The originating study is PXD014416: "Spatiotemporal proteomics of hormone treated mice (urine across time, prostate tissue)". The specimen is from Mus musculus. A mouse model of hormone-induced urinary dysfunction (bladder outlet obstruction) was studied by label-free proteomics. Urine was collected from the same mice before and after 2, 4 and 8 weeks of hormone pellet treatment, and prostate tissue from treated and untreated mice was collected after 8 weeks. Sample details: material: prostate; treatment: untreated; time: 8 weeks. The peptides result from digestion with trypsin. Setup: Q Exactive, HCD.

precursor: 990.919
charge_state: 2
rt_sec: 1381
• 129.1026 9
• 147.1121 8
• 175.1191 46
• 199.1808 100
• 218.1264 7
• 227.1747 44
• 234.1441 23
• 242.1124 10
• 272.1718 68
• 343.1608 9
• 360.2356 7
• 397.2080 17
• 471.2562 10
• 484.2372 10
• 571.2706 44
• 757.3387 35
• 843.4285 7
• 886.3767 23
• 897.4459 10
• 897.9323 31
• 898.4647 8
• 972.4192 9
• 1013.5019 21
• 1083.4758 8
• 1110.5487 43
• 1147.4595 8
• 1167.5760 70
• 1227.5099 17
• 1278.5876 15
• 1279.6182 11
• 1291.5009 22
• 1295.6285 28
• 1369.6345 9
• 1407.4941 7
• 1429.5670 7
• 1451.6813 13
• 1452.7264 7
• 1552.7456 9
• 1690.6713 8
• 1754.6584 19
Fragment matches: y1-18 (129.10), y1 (147.11), a2 (199.18), b2 (227.17), y2 (234.14), y3 (397.21), y4 (484.24), y5 (571.27), y7 (757.34), y8 (886.38), y10 (1147.46), y12-64 (1227.51), y12 (1291.50), y14-64 (1429.57), y17-64 (1690.67), y17 (1754.66)
Best match: IISSSSDGSNM(+15.99)EGESSYSK
Match confidence: very high, 99%
Alternative assignments: none in contention
Mods: oxidation on M11
Elemental formula: C78H125N21O37S
Protein match: Seminal vesicle secretory protein 4 (Svs4, P18419)
Protein positions: 83-101
Protein's organism: Mus musculus
Precursor neutral mass: 1979.823 Da
Stretches of unproven order: S3-D7, G8-S9, N10-M11, G13-E14